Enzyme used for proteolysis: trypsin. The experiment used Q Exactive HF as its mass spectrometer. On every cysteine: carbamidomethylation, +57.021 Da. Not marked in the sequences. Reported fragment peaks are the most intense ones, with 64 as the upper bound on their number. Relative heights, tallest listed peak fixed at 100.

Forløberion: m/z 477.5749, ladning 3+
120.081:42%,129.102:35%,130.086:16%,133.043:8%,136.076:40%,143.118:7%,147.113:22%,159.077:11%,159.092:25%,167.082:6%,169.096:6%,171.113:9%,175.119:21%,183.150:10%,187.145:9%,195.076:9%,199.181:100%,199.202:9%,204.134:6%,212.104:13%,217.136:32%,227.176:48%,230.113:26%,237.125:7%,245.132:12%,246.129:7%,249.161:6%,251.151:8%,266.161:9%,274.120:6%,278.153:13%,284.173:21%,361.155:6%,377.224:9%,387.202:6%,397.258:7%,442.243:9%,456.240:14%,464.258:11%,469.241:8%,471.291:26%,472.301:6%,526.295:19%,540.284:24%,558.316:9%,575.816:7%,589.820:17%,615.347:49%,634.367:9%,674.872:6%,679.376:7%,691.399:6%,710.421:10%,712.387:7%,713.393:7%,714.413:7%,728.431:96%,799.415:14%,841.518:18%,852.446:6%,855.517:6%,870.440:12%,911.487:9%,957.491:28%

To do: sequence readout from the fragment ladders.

The 3+ precursor ion, m/z 477.5749, has neutral mass 1429.703 Da.

From a start of water plus a proton (19.018), the y ions read from the C-terminal end:
y1 147.113: +128.095 = K
y2 284.173: +137.060 = H
y3 397.258: +113.085 = L/I
y4 526.295: +129.037 = E
y5 712.387: +186.092 = W
y6 799.415: +87.028 = S
y7 870.440: +71.025 = A
y8 957.491: +87.051 = S
From the last y ion to the whole peptide (MH+): 473.22 = an unresolved gap

We read the b series from the N-terminus, starting from a proton (1.007):
b2 230.113: +229.106 = a mass that would fit Q + T
b3 361.155: +131.042 = M

b 361.155 plus y 957.491 differs from the neutral mass plus two protons by 113.07 = L/I

The steps fix [229.106]MLSASWELHK, where a mass stands for residues that they leave open. Leu and Ile weigh the same, so both are written L.

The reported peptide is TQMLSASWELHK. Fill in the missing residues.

TQ weighs 229.106, for the gap of 229.106.
The whole peptide comes to 1429.702 Da, against 1429.703 measured.

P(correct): 99%
Interpreted peaks: 147.113 y1 +K, 284.173 y2 +H, 397.258 y3 +L, 526.295 y4 +E, 712.387 y5 +W, 799.415 y6 +S, 870.440 y7 +A, 957.491 y8 +S, 230.113 b2 +TQ, 361.155 b3 +M, 129.102 y1-H2O, 130.086 y1-NH3, 266.161 y2-H2O, 852.446 y7-H2O, 212.104 b2-H2O, 159.092 W immonium